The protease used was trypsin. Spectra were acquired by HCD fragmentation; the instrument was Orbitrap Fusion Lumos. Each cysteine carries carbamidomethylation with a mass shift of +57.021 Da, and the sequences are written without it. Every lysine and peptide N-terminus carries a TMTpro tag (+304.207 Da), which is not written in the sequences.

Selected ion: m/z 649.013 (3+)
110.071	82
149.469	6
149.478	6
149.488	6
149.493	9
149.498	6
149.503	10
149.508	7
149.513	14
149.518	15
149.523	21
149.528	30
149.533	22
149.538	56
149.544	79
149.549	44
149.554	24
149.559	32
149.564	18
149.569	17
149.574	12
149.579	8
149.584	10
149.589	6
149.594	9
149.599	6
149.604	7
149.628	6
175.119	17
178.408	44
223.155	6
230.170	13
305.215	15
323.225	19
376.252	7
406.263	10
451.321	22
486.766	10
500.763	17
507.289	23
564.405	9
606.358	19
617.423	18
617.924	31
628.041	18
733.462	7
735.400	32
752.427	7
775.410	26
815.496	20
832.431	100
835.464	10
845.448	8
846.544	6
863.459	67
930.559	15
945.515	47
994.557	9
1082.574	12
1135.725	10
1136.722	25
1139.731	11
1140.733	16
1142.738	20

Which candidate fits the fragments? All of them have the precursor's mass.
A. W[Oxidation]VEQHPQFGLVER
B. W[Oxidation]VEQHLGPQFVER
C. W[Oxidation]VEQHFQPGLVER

It's B: W[Oxidation]VEQHLGPQFVER.

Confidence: strong
Explained peaks: 110.07 is imm H; 175.12 is y1; 305.22 is cleaved tag; 500.76 is b5++; 507.29 is b1; 606.36 is b2; 735.40 is b3; 775.41 is y6; 832.43 is y7; 835.46 is a4; 845.45 is b4-H2O; 863.46 is b4; 945.52 is y8; 1082.57 is y9